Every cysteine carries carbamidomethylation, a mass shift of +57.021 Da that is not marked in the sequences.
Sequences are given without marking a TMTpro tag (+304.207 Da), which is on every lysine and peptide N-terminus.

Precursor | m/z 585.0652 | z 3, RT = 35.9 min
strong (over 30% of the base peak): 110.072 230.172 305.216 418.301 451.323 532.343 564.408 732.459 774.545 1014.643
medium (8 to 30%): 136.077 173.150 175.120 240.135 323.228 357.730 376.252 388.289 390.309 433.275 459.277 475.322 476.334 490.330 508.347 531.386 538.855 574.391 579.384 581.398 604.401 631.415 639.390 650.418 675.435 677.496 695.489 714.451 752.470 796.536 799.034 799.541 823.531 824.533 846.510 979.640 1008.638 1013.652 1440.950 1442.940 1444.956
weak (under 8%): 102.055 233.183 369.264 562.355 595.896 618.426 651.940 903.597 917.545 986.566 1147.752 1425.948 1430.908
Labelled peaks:
- imm. E, 102.055
- cleaved tag, 305.216
- b(1)++, 369.264
- y(1), 451.323
- b(3)++, 490.330
- b(4)++, 538.855
- y(2), 564.408
- b(6)++, 651.940
- y(3), 677.496
- y(4), 774.545
- y(5), 903.597
- b(3), 979.640
First choice: KLEPILK (99%)
Modified residues: only the fixed ones | Precursor error: +2.4 ppm | Share of listed intensity explained: 28% | Backbone bonds with an ion: 6 of 6 | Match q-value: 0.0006 | Source protein: Axin interactor, dorsalization-associated protein (Aida, Q8C4Q6) | Protein positions: 93-99 | Protein's organism: Mus musculus | Neutral mass: 1752.174 Da

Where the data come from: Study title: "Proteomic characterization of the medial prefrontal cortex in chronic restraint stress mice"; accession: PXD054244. The sample originates from Mus musculus. Sample conditions: material: medial prefrontal cortex. The sample was digested using trypsin. Measured on Orbitrap Fusion Lumos.